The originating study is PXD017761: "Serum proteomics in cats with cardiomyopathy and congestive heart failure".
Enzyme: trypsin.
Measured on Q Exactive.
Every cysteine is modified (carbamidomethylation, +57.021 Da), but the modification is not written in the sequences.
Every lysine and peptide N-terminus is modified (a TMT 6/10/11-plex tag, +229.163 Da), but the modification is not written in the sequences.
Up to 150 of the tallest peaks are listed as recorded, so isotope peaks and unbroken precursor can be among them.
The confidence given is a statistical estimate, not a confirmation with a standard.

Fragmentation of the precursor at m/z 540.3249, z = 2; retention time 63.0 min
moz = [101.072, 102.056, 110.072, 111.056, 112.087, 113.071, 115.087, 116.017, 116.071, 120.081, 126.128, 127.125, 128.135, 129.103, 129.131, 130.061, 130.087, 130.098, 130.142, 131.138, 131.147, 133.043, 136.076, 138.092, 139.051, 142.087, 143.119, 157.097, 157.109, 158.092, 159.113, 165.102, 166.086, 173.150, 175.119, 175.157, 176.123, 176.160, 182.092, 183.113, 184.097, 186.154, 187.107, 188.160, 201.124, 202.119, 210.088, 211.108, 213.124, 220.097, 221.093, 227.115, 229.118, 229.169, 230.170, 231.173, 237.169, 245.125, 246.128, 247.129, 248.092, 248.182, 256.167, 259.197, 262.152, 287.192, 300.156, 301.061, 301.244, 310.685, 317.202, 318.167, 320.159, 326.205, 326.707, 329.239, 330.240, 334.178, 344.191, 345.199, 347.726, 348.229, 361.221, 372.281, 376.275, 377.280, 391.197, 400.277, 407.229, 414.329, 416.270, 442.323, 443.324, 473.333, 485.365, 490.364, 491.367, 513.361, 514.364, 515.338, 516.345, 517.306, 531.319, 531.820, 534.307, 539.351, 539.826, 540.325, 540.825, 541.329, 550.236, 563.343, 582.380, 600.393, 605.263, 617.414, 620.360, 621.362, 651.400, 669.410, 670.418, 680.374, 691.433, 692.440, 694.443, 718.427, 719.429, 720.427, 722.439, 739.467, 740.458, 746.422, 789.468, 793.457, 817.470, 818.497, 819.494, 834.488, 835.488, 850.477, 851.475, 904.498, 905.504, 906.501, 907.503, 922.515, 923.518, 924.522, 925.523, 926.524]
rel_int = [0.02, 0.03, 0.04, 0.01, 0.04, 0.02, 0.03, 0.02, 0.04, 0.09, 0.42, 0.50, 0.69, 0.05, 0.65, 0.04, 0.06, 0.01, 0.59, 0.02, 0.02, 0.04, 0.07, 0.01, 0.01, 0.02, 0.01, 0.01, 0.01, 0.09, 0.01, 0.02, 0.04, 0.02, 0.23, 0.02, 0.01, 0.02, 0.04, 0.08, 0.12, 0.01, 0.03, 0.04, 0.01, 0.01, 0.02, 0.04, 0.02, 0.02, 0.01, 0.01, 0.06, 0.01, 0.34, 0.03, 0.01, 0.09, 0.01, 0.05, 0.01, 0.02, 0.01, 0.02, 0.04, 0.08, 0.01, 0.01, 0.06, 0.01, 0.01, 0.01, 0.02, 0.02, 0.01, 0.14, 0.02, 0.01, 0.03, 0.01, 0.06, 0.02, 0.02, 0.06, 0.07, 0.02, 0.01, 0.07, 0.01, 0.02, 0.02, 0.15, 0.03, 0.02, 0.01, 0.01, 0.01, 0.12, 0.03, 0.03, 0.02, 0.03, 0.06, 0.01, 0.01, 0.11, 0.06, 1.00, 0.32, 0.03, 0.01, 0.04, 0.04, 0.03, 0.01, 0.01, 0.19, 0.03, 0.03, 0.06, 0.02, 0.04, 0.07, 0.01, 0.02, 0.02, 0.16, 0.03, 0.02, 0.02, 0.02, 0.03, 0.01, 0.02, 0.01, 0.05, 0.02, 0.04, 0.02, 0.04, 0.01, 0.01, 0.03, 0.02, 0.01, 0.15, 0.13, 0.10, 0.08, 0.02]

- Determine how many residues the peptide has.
  8 amino acid residues.

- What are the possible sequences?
  GIYGVVSR
Certainty: firm

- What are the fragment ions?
  Imm-R-NH3	112.087
tag reporter	126.128
tag reporter	127.125
tag reporter	128.135
tag reporter	129.131
tag reporter	130.142
tag reporter	131.138
tag reporter	131.147
Imm-Y	136.076
y1-H2O+	157.109
y1-NH3+	158.092
y1+	175.119
y1+ iso1	176.123
intact tag	230.170
intact tag iso1	231.173
y2-NH3+	245.125
y2-NH3+ iso1	246.128
int. GVV	256.167
a1+	259.197
y2+	262.152
b1+	287.192
int. YGV	320.159
int. IYG	334.178
y3-NH3+	344.191
y3-NH3+ iso1	345.199
y3+	361.221
a2+	372.281
b2+	400.277
y5+	517.306
p-H2O++	531.319
p-H2O++ iso1	531.820
p++	540.325
p++ iso1	540.825
p++ iso2	541.329
b3+	563.343
b4+	620.360
b4+ iso1	621.362
y6+	680.374
a5+	691.433
a5+ iso1	692.440
b5+	719.429
b5+ iso1	720.427
y7+	793.457
b6+	818.497
b6+ iso1	819.494

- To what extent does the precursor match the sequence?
  The theoretical value, m/z 540.3242, yields a relative error of +1.4 ppm.